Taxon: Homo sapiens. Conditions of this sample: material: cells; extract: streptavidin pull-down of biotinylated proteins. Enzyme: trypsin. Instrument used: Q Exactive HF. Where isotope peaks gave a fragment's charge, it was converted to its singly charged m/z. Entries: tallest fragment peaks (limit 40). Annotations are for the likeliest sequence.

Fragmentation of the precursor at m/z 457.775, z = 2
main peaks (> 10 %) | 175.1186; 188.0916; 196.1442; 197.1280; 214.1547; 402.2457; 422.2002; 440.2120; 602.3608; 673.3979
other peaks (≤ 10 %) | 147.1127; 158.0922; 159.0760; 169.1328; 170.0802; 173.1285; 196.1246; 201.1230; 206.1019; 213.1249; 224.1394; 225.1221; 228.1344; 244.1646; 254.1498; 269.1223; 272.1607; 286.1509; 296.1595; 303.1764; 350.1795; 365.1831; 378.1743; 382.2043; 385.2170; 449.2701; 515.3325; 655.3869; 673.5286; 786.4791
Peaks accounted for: y(1) (175.1186) | y(2) (303.1764) | y(3) (402.2457) | y(4) (515.3325) | y(5) (602.3608) | y(6) (673.3979) | y(7) (786.4791) | y(1)-NH3 (158.0922) | y(2)-NH3 (286.1509) | y(3)-NH3 (385.2170) | y(6)-H2O (655.3869) | b(2)-H2O (224.1394) | b(2)-NH3 (225.1221) | b(3)-NH3 (296.1595) | b(4)-H2O (382.2043) | a(2) (214.1547) | int. AS (159.0760) | int. SI-CO (173.1285) | int. SI (201.1230) | int. VQ (228.1344) | int. IAS-H2O (254.1498) | int. IAS (272.1607)
Best candidate: QIASIVQR
Confidence in the match: 0.99
Modifications: none
Calculated monoisotopic mass: 913.5345 Da
Matched intensity: 44%
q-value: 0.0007
Precursor neutral mass: 913.535 Da
Order not fixed by the main ion series: none